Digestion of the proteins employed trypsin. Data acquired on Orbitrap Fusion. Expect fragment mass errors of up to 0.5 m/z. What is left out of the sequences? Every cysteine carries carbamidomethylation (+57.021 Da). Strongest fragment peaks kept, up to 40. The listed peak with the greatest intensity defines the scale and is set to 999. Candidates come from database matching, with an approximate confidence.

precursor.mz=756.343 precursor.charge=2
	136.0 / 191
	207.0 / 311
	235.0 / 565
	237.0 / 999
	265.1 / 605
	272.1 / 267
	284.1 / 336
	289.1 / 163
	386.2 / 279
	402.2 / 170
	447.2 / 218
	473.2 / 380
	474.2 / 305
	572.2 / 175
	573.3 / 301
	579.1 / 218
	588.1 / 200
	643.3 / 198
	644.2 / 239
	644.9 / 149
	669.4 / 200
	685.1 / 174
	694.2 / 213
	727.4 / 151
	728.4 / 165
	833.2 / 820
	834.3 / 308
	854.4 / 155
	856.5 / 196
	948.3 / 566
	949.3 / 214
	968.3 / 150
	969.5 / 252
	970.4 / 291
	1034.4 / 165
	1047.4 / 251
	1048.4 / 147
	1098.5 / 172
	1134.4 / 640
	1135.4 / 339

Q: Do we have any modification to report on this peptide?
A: Nope.

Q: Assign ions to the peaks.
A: {"237.0": "a2", "833.2": "y8", "1134.4": "y11", "265.1": "b2", "948.3": "y9", "1135.4": "y11 isotope", "834.3": "y8 isotope", "386.2": "y3", "272.1": "y2", "1047.4": "y10", "447.2": "b4-H2O", "949.3": "y9 isotope", "588.1": "y5", "136.0": "imm Y", "1048.4": "y10 isotope"}

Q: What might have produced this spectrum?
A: TYISVDGGMSDNPR
How sure: 99%
Other candidates: -

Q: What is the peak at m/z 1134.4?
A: What appears at m/z 1134.4 is y11, namely the last 11 residues (SVDGGMSDNPR), charge 1+.